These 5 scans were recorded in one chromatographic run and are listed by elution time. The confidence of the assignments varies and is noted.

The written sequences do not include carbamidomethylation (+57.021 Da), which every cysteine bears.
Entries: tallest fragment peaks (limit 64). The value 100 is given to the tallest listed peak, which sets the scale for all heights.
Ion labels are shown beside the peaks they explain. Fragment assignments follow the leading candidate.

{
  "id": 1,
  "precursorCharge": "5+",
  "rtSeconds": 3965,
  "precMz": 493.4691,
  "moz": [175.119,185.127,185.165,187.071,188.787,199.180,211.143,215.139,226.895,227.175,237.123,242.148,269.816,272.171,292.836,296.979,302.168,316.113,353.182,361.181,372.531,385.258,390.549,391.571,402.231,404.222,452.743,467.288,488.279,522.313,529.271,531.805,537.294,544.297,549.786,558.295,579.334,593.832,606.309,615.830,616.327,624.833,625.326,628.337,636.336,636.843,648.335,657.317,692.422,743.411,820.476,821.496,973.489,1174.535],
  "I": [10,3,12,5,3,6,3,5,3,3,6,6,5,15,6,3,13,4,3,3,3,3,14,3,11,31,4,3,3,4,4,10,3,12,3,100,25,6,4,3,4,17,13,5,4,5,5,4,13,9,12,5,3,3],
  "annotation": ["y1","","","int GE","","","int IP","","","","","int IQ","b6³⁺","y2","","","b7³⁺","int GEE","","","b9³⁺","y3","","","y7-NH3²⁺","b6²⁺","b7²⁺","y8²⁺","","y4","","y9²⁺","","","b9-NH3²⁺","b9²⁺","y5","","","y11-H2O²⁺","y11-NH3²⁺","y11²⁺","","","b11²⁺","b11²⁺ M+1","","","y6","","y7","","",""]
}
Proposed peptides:
#1 HRPRPYPPNVGEEIQIGHIPR as its M+1 isotope (high)

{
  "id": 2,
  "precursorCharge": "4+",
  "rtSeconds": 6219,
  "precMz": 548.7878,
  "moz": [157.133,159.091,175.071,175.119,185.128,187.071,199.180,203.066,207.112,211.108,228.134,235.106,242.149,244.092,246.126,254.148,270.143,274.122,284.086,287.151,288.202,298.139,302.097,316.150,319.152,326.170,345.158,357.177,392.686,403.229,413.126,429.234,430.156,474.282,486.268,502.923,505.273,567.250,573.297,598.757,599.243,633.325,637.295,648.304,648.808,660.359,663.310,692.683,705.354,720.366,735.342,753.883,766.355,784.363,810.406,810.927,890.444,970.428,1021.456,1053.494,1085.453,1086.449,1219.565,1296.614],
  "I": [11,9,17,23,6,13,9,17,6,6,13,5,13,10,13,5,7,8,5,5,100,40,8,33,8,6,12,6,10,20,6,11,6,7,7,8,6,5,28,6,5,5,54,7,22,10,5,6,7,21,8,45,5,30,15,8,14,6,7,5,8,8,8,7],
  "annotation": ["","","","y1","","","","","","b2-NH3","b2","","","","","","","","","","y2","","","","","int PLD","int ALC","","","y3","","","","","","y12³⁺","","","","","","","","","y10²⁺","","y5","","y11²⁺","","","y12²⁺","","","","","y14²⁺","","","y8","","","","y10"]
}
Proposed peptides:
#1 VQALCLPLDKDKFEMDLR as its M+1 isotope (high)

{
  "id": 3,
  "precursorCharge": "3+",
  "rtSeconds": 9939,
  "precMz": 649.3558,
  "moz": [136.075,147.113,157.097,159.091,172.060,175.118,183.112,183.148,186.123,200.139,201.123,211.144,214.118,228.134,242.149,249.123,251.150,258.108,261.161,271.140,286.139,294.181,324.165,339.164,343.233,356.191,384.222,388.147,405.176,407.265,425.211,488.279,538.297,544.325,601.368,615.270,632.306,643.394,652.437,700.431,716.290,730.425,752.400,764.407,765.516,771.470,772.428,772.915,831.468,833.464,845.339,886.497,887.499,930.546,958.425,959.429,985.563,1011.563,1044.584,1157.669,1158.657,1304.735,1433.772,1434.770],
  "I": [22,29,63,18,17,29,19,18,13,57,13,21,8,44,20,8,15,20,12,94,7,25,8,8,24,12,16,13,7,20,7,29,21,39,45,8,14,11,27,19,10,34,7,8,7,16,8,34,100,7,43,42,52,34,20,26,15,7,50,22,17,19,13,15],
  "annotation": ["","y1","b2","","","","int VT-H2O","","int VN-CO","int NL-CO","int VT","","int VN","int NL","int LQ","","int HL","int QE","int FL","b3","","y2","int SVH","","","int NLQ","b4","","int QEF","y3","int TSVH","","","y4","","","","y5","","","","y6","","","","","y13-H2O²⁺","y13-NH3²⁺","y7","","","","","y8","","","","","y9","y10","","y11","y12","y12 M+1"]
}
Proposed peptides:
#1 GVNLQEFLNVTSVHLFK as its M+1 isotope (high)

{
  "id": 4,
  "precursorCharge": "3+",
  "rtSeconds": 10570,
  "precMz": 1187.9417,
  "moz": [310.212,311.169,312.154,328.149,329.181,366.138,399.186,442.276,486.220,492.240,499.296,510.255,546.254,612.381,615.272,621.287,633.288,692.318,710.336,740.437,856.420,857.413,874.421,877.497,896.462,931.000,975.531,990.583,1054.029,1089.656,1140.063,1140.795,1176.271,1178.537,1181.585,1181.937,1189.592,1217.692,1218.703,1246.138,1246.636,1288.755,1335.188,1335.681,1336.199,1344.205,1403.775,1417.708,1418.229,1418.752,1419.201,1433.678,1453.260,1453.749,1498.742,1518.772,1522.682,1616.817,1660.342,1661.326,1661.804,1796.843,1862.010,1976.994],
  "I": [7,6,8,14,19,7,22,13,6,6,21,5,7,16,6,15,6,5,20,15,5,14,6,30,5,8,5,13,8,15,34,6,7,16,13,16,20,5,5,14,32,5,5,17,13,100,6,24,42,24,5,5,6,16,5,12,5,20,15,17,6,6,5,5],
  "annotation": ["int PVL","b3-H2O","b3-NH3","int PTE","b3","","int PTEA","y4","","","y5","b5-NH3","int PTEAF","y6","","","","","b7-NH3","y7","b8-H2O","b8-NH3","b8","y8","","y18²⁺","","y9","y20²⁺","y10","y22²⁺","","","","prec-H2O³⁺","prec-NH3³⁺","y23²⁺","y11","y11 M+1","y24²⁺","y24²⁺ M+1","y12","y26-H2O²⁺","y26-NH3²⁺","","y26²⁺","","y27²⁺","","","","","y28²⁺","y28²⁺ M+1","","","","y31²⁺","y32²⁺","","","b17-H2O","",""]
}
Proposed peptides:
#1 QLSPTEAFPVLVGDMDNSGSLNAQVIHQLGPGLR as its M+1 isotope (high)

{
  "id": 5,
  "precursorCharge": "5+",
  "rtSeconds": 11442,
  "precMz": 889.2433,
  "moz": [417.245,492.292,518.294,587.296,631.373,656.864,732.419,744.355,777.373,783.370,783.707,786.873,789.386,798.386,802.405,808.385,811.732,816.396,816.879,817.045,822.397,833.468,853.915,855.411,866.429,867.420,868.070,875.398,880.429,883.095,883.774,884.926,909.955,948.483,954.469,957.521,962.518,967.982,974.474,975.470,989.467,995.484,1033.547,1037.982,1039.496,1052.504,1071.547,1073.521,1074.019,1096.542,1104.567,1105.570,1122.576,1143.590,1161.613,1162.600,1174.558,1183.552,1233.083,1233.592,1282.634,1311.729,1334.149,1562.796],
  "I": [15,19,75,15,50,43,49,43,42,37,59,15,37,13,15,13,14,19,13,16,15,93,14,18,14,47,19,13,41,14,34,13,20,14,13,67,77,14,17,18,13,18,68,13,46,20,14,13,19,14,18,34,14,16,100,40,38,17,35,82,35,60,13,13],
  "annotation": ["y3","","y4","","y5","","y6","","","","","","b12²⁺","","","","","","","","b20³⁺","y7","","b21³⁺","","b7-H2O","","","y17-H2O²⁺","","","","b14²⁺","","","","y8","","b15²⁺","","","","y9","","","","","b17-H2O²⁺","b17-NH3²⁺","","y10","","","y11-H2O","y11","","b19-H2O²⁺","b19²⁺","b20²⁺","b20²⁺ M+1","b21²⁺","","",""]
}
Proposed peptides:
#1 KNREELDKYWSQQIEESTTVVTTQ[+0.9840]SAEVGAAETTLTELR (very low)
#2 KNREELDKYWSQQIEESTTVVTTQSAEVGAAETTLTELR as its M+1 isotope (very low)
#3 KNREELDKYWSQQ[+0.9840]IEESTTVVTTQSAEVGAAETTLTELR (very low)
#4 KN[+0.9840]REELDKYWSQQIEESTTVVTTQSAEVGAAETTLTELR (very low)

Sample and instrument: organism=Homo sapiens. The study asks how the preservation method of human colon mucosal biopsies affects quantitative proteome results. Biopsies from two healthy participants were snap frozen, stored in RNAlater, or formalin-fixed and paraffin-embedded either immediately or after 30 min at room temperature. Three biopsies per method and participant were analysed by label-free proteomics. FFPE deparaffinized in xylene/ethanol; SDS/deoxycholate lysis, heat, modified FASP tryptic digestion, ethyl acetate surfactant removal; nanoLC C18 50 cm 180 min gradient, Q Exactive Plus positive mode, top-12 HCD, label-free. Sample details: material: colon mucosal biopsy (sigmoid colon); clinical group: healthy; treatment: RNAlater; time: 0 min before stabilization; method: label-free nanoLC-MS/MS, Q Exactive Plus, positive HCD. For digestion, trypsin was used. The spectra were recorded with HCD fragmentation.